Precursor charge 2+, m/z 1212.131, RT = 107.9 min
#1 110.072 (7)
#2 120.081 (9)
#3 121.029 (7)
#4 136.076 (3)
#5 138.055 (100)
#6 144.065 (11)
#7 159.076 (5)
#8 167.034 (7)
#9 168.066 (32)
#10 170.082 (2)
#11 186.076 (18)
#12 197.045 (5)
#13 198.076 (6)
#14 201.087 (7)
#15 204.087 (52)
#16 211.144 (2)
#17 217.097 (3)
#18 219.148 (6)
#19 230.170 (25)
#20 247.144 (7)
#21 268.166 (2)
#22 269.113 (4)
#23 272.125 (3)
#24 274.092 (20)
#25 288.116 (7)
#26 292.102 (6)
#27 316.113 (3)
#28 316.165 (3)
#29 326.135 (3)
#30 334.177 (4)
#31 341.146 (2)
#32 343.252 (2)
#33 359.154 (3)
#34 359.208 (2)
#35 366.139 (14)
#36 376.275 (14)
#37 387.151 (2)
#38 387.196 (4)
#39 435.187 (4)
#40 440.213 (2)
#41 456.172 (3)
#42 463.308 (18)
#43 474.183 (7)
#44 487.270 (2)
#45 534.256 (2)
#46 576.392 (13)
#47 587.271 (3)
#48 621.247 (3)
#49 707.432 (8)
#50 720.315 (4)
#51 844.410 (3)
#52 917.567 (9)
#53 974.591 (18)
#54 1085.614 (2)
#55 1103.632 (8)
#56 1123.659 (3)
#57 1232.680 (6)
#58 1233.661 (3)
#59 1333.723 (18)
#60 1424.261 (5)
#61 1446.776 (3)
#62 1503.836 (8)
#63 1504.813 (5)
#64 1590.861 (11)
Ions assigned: 376.275 = y1 +K[TMT6plex]; 463.308 = y2 +S; 576.392 = y3 +L; 707.432 = y4 +M; 917.567 = y6 +PL; 974.591 = y7 +G; 1103.632 = y8 +E; 1232.680 = y9 +E; 1333.723 = y10 +T; 1503.836 = y12 +GI; 1590.861 = y13 +S; 247.144 = b2 +VF; 334.177 = b3 +S; 534.256 = b5 +AE; 720.315 = b7 +AD; 1085.614 = y8-H2O; 316.165 = b3-H2O; 219.148 = a2; 268.166 = internal-GPL; 272.125 = internal-AEA; 316.113 = internal-EAD; 359.154 = internal-SAEA; 387.151 = internal-AEAD; 435.187 = internal-FSAE; 120.081 = imm F; 230.170 = cleaved tag
Assignment: VFSAEADLSGITEEGPLMLSK[TMT6plex] - near certain, 99%
Modified residues: a TMT 6/10/11-plex tag on K21 | Monoisotopic mass: 2422.2504 Da | Bond coverage: 15 of 20 | Observed mass: 2422.247 Da

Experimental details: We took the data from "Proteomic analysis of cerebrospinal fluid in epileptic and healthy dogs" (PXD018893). The material is from Canis lupus familiaris. The sample: material: cerebrospinal fluid. The sample was digested using trypsin. Instrument | Q Exactive Plus.